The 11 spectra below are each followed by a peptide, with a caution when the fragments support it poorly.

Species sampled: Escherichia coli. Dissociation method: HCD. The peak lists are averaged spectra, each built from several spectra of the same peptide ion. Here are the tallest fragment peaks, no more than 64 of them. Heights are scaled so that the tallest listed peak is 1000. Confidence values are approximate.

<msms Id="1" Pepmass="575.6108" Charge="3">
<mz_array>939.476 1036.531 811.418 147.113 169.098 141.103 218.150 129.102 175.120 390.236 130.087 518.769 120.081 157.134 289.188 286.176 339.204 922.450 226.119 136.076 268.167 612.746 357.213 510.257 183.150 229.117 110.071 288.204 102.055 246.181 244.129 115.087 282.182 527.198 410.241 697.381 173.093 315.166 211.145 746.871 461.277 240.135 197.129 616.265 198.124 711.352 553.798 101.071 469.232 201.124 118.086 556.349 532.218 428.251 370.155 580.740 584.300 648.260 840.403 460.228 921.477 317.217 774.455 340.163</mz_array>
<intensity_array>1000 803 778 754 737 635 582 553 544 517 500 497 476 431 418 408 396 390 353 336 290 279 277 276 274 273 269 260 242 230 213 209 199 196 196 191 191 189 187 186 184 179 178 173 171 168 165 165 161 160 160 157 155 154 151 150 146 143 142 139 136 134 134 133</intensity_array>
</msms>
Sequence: APAIVM(+15.99)DDADLELAVK and a potassium ion in place of a proton (+37.956 Da), position not fixed by the fragments (0.70) / APAIVM(+15.99)DDADIELAVK plus a potassium ion in place of a proton (+37.956 Da), site not determined (0.20)
Interpreted peaks under the best match: [(102.055, "imm E"), (129.102, "y1-H2O"), (130.087, "y1-NH3"), (141.103, "a2"), (147.113, "y1"), (169.098, "b2"), (240.135, "b3"), (246.181, "y2"), (317.217, "y3")]

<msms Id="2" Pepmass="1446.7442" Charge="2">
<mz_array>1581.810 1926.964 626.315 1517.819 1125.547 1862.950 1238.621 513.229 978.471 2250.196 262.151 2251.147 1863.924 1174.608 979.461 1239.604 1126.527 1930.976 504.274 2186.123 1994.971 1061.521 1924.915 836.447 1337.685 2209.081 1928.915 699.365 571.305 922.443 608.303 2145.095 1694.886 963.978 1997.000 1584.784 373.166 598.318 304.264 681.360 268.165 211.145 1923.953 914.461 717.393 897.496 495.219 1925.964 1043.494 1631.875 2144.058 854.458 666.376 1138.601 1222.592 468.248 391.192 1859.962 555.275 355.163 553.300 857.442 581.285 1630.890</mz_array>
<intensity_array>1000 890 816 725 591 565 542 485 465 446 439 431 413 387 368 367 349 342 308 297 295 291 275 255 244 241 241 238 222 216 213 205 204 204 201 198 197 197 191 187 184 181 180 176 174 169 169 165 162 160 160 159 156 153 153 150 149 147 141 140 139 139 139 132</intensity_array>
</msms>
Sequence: VVSIGDINVAN(+0.98)DLPFVLFGGM(+15.99)NVLESR (0.65) / VVSIGDIN(+0.98)VANDLPFVLFGGM(+15.99)NVLESR (0.35)
Interpreted peaks under the best match: [(262.151, "y2"), (268.165, "b3-H2O"), (373.166, "SIGD internal"), (391.192, "y3"), (504.274, "y4"), (553.300, "b6-H2O"), (571.305, "b6"), (666.376, "b7-H2O"), (699.365, "y6-H2O"), (717.393, "y6"), (857.442, "y8-CH4SO"), (897.496, "b9"), (914.461, "y9-CH4SO"), (978.471, "y9"), (979.461, "y9 isotope"), (1061.521, "y10-CH4SO"), (1125.547, "y10"), (1174.608, "y11-CH4SO"), (1238.621, "y11"), (1337.685, "y12"), (1517.819, "y14-CH4SO"), (1581.810, "y14"), (1630.890, "y15-CH4SO"), (1631.875, "y15-CH4SO isotope"), (1694.886, "y15"), (1924.915, "y17"), (2145.095, "y20-CH4SO"), (2209.081, "y20")]

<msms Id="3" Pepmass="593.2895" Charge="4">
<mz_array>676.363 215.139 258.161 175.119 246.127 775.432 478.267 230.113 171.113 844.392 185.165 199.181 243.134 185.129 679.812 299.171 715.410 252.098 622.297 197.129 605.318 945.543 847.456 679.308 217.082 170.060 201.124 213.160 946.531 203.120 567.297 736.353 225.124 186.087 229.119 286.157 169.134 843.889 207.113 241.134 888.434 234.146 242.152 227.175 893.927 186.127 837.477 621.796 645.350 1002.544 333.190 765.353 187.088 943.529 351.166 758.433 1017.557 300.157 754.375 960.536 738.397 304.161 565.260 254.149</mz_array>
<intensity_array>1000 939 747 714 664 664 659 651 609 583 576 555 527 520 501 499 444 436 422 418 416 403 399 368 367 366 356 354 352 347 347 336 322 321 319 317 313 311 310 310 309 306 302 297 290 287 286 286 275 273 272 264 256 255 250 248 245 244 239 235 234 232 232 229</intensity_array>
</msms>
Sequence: WVN(+0.98)ALVSELN(+0.98)N(+0.98)KEQHGSQWK (0.75) / WVNALVSELN(+0.98)N(+0.98)KEQ(+0.98)HGSQWK (0.05)
Interpreted peaks under the best match: [(258.161, "a2"), (286.157, "b2"), (333.190, "y2"), (567.297, "b5-H2O"), (621.796, "y10++"), (622.297, "y10++ isotope"), (679.308, "y11++"), (679.812, "y11++ isotope"), (754.375, "b7-NH3"), (843.889, "y14++"), (844.392, "y14++ isotope")]

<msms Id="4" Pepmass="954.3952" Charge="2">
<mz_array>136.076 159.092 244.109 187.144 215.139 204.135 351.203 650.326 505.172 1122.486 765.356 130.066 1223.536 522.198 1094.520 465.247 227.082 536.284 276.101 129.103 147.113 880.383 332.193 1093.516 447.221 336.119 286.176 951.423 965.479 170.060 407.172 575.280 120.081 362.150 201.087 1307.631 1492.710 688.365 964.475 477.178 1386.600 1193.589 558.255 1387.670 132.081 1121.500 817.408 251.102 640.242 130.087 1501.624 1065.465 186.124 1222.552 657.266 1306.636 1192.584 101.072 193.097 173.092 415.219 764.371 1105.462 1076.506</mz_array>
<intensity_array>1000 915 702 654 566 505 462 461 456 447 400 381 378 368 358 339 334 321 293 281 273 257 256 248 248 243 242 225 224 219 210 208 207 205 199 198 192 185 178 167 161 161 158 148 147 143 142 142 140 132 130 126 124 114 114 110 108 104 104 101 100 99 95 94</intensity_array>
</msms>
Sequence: WGYDYTGNADN(+0.98)NANFGK (0.95) / WGYDYTGNADNN(+0.98)ANFGK (0.05)
Share of listed intensity explained: 52%
Cleavages seen: 15 of 16
Interpreted peaks under the best match: [(120.081, "imm F"), (129.103, "y1-H2O"), (130.087, "y1-NH3"), (136.076, "imm Y"), (147.113, "y1"), (159.092, "imm W"), (186.124, "y2-H2O"), (204.135, "y2"), (244.109, "b2"), (336.119, "GYD internal"), (351.203, "y3"), (407.172, "b3"), (465.247, "y4"), (522.198, "b4"), (536.284, "y5"), (650.326, "y6"), (765.356, "y7"), (880.383, "y8"), (951.423, "y9"), (1065.465, "y10"), (1105.462, "y11-NH3"), (1122.486, "y11"), (1223.536, "y12"), (1386.600, "y13"), (1501.624, "y14")]

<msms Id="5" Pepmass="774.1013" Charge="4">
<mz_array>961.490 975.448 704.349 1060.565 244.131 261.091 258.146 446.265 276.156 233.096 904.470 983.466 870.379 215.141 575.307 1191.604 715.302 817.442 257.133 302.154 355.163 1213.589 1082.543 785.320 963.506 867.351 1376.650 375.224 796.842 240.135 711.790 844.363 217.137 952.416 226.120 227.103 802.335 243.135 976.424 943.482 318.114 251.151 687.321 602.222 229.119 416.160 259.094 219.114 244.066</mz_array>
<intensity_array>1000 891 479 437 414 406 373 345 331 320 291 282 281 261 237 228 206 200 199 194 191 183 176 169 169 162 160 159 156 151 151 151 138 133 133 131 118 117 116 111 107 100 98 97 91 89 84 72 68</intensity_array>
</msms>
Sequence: GIMEGEYDHLPEQAFYMVGSIEEAVEK and a sodium ion in place of a proton (+21.982 Da), position not fixed by the fragments (0.99)
Interpreted peaks: [(215.141, "IE-CO internal"), (219.114, "AF internal"), (226.120, "VGS-H2O internal"), (229.119, "VE internal"), (233.096, "ME-CO internal"), (243.135, "IE internal"), (244.131, "VGS internal"), (251.151, "HL internal"), (258.146, "y2-H2O"), (259.094, "EE internal"), (261.091, "ME internal"), (276.156, "y2"), (302.154, "b3"), (318.114, "MEG internal"), (375.224, "y3"), (416.160, "YDH internal"), (446.265, "y4"), (575.307, "y5"), (687.321, "y6-NH3"), (704.349, "y6"), (796.842, "b14++"), (817.442, "y7"), (870.379, "b15++"), (904.470, "y8"), (943.482, "y9-H2O"), (961.490, "y9"), (1060.565, "y10"), (1191.604, "y11")]

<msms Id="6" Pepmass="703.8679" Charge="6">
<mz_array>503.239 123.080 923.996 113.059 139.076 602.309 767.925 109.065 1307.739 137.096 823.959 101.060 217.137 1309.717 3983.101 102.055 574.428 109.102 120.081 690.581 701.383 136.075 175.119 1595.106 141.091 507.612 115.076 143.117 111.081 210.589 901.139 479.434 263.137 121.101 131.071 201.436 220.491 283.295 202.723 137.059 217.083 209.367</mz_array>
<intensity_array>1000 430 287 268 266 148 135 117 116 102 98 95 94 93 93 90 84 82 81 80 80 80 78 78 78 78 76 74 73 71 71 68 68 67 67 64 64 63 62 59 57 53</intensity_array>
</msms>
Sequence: VVELEKPHYIVPEIEAIATDMLIQLEEEGLN(+0.98)VVPC(+57.02)AR (0.55)
Interpreted peaks: [(102.055, "imm E"), (136.075, "imm Y"), (175.119, "y1"), (503.239, "y4"), (602.309, "y5"), (701.383, "y6"), (823.959, "b14++"), (923.996, "b16++"), (1307.739, "b11")]

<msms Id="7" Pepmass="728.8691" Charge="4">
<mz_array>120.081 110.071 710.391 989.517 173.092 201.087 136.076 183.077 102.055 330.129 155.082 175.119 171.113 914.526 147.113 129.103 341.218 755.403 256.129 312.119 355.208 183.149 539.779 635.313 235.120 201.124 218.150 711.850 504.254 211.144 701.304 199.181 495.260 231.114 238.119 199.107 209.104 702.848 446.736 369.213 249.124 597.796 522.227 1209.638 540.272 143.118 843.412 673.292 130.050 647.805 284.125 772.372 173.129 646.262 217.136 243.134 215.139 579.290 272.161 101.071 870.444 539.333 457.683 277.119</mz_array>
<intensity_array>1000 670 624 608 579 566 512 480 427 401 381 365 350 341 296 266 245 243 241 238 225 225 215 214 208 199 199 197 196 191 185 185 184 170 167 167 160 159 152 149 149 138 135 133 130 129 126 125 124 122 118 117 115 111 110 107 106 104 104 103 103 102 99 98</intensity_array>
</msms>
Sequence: EAEFPTGIMLQQHAIAIPHC(+57.02)EAIHAK (0.60)
Interpreted peaks: [(101.071, "imm Q"), (102.055, "a1"), (110.071, "imm H"), (120.081, "imm F"), (129.103, "y1-H2O"), (147.113, "y1"), (173.092, "a2"), (183.077, "b2-H2O"), (201.087, "b2"), (201.124, "y2-NH3"), (218.150, "y2"), (238.119, "PTG-H2O internal"), (256.129, "PTG internal"), (272.161, "TGI internal"), (312.119, "b3-H2O"), (330.129, "b3"), (355.208, "y3"), (369.213, "PTGI internal"), (539.333, "y5"), (1209.638, "y22-H2O++")]

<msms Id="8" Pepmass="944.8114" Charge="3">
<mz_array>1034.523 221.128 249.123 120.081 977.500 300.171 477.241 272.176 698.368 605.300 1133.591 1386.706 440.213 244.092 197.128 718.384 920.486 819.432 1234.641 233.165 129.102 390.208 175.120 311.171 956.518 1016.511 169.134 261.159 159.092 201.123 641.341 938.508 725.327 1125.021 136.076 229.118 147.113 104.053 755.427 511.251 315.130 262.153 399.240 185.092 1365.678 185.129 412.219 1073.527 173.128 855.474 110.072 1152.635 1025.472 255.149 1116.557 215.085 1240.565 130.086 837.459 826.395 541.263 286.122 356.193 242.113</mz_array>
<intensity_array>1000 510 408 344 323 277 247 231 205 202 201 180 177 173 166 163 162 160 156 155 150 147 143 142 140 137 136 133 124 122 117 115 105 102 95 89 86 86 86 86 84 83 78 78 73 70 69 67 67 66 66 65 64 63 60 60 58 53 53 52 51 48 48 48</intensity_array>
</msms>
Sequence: WLVGGGALTTPVN(+0.98)EAMTVGGTTLQSQSR (0.99)
Share of listed intensity explained: 56%
Cleavages seen: 19 of 27
Interpreted peaks: [(104.053, "imm M"), (159.092, "imm W"), (169.134, "PV-CO internal"), (173.128, "TV-CO internal"), (175.120, "y1"), (185.129, "AL internal"), (197.128, "PV internal"), (201.123, "TV internal"), (262.153, "y2"), (272.176, "a2"), (300.171, "b2"), (390.208, "y3"), (399.240, "b3"), (477.241, "y4"), (605.300, "y5"), (641.341, "b7"), (718.384, "y6"), (819.432, "y7"), (837.459, "b9-H2O"), (855.474, "b9"), (920.486, "y8"), (938.508, "b10-H2O"), (956.518, "b10"), (977.500, "y9"), (1016.511, "y10-H2O"), (1034.523, "y10"), (1116.557, "y11-NH3"), (1133.591, "y11"), (1152.635, "b12"), (1234.641, "y12"), (1365.678, "y13")]

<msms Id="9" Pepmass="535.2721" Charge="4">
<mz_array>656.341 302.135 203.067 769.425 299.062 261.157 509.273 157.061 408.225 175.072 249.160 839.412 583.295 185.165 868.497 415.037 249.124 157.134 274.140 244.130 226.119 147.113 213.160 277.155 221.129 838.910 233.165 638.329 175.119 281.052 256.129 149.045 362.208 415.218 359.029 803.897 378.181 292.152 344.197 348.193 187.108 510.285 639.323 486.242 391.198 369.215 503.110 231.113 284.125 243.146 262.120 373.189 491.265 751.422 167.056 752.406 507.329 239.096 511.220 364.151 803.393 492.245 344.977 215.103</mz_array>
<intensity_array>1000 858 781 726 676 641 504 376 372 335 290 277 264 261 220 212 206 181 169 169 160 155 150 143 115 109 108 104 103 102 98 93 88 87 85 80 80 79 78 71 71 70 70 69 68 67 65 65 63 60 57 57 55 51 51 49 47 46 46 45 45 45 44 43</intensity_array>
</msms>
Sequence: YLAIAN(+0.98)YEDRFVVPSSHR (0.99)
Share of listed intensity explained: 21%
Cleavages seen: 8 of 17
Interpreted peaks: [(175.119, "y1"), (249.160, "a2"), (277.155, "b2"), (292.152, "y5++"), (348.193, "b3"), (362.208, "y9+++"), (486.242, "y4"), (583.295, "y5"), (656.341, "y11-NH3++"), (803.897, "y13++"), (839.412, "y14++")]

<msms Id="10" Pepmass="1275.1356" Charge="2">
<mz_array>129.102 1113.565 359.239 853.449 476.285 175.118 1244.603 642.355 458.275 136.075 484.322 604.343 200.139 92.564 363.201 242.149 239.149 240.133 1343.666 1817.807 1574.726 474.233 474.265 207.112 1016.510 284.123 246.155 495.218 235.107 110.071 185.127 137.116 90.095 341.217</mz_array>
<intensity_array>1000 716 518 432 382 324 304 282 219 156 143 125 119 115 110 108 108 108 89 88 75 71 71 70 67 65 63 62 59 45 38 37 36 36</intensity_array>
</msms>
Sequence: YAKLQKNECQVMPYPNPADIAR (0.99)
Share of listed intensity explained: 71%
Cleavages seen: 15 of 21
Interpreted peaks: [(136.075, "imm Y"), (175.118, "y1"), (185.127, "IA internal"), (200.139, "AK internal"), (207.112, "a2"), (235.107, "b2"), (242.149, "LQ internal"), (246.155, "y2"), (284.123, "PAD internal"), (359.239, "y3"), (363.201, "b3"), (458.275, "b4-H2O"), (474.265, "y4"), (476.285, "b4"), (495.218, "PNPAD internal"), (604.343, "b5"), (642.355, "y6"), (853.449, "y8"), (1016.510, "y9"), (1113.565, "y10"), (1244.603, "y11"), (1343.666, "y12"), (1574.726, "y14")]

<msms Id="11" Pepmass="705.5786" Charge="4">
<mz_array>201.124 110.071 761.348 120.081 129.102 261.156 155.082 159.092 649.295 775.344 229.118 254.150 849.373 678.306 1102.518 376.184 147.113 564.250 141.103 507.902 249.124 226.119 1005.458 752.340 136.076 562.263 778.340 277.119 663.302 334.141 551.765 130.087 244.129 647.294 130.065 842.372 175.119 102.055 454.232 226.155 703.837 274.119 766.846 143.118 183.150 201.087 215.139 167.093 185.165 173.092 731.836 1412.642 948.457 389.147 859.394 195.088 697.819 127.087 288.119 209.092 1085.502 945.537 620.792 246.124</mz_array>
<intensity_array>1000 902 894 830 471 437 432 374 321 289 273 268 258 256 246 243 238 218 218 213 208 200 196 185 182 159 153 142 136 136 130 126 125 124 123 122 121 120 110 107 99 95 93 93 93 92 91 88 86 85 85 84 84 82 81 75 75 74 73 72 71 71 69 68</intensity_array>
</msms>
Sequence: DLFEGLLVSDLDGHPAPGVAESWDNK, carrying a potassium ion in place of a proton (+37.956 Da) at an undetermined site (0.99)
Interpreted peaks: [(102.055, "imm E"), (110.071, "imm H"), (120.081, "imm F"), (127.087, "PG-CO internal"), (129.102, "y1-H2O"), (130.087, "y1-NH3"), (147.113, "y1"), (155.082, "PG internal"), (159.092, "imm W"), (167.093, "GH-CO internal"), (173.092, "AE-CO internal"), (195.088, "GH internal"), (201.087, "AE internal"), (201.124, "a2"), (226.119, "APG internal"), (229.118, "b2"), (244.129, "y2-NH3"), (246.124, "SW-CO internal"), (249.124, "FE-CO internal"), (254.150, "PGV internal"), (261.156, "y2"), (274.119, "SW internal"), (277.119, "FE internal"), (288.119, "AES internal"), (334.141, "FEG internal"), (376.184, "b3"), (389.147, "SWD internal"), (454.232, "PGVAE internal"), (551.765, "y10++"), (562.263, "b5"), (649.295, "y5"), (775.344, "b14++"), (778.340, "y6"), (849.373, "y7"), (859.394, "b16++"), (948.457, "y8"), (1005.458, "y9"), (1085.502, "y10-NH3"), (1102.518, "y10"), (1412.642, "b13")]